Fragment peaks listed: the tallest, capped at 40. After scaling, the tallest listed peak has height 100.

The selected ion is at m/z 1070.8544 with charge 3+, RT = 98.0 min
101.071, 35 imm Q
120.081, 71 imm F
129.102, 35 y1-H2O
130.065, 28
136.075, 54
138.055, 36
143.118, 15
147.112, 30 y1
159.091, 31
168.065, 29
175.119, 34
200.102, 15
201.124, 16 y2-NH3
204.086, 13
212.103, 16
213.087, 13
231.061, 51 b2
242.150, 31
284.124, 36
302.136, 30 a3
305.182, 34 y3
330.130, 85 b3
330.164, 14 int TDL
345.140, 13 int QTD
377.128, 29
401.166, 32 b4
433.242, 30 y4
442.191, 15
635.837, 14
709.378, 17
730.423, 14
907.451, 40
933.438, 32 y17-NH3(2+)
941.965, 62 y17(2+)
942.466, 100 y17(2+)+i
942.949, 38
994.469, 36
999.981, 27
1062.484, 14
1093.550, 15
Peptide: DDVAQTDLLQIDPNFGSKEDFDSLLQSAK as its M+1 isotope
Estimated confidence: 60%
Next best: DDVAQTDLLQIDPN(+0.98)FGSKEDFDSLLQSAK 10%; DDVAQTDLLQ(+0.98)IDPNFGSKEDFDSLLQSAK 10%; DDVAQ(+0.98)TDLLQIDPNFGSKEDFDSLLQSAK 10%

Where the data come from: Species of origin: Homo sapiens. Sample details: material: exosomes. Enzyme: trypsin. MS2 fragmentation method: HCD.